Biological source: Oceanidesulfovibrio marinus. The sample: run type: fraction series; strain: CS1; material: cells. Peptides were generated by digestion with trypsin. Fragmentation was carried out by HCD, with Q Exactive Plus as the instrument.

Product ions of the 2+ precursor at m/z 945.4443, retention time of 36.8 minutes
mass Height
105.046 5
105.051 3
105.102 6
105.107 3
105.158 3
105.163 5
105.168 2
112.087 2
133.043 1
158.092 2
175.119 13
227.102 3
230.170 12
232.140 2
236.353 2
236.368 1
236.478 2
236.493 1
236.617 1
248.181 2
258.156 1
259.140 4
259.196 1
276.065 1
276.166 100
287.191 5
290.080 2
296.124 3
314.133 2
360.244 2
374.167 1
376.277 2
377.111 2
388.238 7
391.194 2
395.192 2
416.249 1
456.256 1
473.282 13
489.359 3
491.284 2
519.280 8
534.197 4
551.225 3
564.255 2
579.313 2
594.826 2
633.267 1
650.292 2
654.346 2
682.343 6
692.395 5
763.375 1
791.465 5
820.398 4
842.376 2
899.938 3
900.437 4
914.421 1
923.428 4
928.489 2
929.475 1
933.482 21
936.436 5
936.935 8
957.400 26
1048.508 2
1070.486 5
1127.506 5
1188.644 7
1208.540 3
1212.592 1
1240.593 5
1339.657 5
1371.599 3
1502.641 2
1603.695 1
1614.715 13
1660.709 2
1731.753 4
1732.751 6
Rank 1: (tmt)-GTMYC(cam)DIGLVC(cam)DTR (0.99)
Modified residues: a TMT 6/10/11-plex tag on the N-terminus, carbamidomethylation on C5 and carbamidomethylation on C11
Monoisotopic mass: 1888.8684 Da
Precursor mass error: +3.0 ppm
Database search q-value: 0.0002
Protein: N-acetyl-gamma-glutamyl-phosphate reductase (argC, A0A6P1ZKI7)
Position in protein: 294-307
Ions assigned:
ion	m/z
imm(R-NH3)	112.087
imm(C(cam))	133.043
y1-NH3	158.092
y1	175.119
cleaved tag	230.170
y2-H2O	258.156
y2-NH3	259.140
a1	259.196
internal C(cam)D	276.065
y2	276.166
b1	287.191
a2	360.244
y3-NH3	374.167
internal C(cam)DT	377.111
b2	388.238
y3	391.194
a3	491.284
b3	519.280
y4-NH3	534.197
y4	551.225
y5-NH3	633.267
y5	650.292
a4	654.346
b4	682.343
y6	763.375
y7	820.398
b5	842.376
y8	933.482
prec-H2O^2	936.436
prec-NH3^2	936.935
b6	957.400
y9	1048.508
b7	1070.486
b8	1127.506
y10	1208.540
a9	1212.592
b9	1240.593
b10	1339.657
y11	1371.599
y12	1502.641
y13	1603.695
b12	1614.715